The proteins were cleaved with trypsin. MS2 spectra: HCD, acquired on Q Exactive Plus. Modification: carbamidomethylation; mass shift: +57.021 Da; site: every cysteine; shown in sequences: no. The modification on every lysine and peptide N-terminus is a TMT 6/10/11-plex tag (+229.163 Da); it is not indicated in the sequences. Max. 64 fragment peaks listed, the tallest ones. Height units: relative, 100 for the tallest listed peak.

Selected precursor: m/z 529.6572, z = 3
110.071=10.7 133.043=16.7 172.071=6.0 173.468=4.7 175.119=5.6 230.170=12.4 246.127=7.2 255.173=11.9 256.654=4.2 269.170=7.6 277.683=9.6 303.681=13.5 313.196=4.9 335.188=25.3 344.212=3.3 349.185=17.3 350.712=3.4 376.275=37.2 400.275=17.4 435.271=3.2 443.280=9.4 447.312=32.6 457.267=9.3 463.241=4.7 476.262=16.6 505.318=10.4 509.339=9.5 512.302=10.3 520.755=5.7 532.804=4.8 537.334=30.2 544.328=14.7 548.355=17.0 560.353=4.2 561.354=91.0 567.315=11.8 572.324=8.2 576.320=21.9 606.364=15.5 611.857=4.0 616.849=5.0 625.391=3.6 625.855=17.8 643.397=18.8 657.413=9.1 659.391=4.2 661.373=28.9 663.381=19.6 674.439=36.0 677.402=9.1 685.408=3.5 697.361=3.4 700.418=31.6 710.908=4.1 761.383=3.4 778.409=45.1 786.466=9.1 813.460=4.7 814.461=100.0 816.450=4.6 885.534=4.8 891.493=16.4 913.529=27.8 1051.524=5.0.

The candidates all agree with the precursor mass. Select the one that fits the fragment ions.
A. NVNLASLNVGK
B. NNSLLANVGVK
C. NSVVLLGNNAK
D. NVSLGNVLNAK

Candidate D. Matching the b and y ions to the spectrum gives 3 for A, 2 for B, 4 for C and 10 for D.

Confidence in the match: very high
Fragment annotation: 814.461 b_6; 561.354 y_3; 376.275 y_1; 674.439 y_4; 447.312 y_2; 700.418 b_5; 913.529 b_7; 643.397 b_4; 544.328 y_3-NH3; 230.170 tag ion; 512.302 b_3-H2O; 443.280 b_2; 786.466 a_6; 657.413 y_4-NH3; 172.071 internal GN; 885.534 a_7; 625.391 b_4-H2O; 344.212 b_1